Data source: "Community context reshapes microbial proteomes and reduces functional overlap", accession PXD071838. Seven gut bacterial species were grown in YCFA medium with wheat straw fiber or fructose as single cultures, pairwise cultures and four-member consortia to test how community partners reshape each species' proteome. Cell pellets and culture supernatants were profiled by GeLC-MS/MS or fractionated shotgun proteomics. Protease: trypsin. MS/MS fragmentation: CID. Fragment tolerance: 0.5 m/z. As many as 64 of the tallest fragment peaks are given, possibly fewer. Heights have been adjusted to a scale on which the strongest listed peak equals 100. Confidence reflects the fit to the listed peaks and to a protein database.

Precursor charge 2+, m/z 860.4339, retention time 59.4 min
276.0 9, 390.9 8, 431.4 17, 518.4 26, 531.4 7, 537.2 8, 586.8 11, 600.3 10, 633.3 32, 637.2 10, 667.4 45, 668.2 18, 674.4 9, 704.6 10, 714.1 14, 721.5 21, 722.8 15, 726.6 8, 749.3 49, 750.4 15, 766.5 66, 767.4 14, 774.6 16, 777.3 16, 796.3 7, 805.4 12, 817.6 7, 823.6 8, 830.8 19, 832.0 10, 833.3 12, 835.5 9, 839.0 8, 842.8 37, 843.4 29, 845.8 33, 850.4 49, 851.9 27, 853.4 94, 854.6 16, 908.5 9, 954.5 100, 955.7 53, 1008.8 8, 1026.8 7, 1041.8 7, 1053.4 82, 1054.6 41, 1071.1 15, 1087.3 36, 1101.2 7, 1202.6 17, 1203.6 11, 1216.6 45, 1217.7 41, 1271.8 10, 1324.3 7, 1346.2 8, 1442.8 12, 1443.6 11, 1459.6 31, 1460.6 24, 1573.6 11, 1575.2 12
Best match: LYNLYVTGYDSGINK
Est. probability: 0.99
Alternative assignments: -
Modified residues: none
Calculated monoisotopic mass: 1718.8516 Da
Intensity explained: 59%
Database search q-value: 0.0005
Neutral mass: 1718.853 Da
Order not shown by the fragments: L1-L4, G12-I13
Assigned peaks:
  431.4 y4
  518.4 y5
  633.3 y6
  667.4 b5
  749.3 b6-NH3
  750.4 b6-NH3 M+1
  766.5 b6
  767.4 b6 M+1
  796.3 y7
  835.5 y8-H2O
  853.4 y8
  954.5 y9
  955.7 y9 M+1
  1053.4 y10
  1054.6 y10 M+1
  1202.6 b10
  1203.6 b10 M+1
  1216.6 y11
  1217.7 y11 M+1
  1442.8 b13-NH3
  1459.6 b13
  1460.6 b13 M+1
  1573.6 b14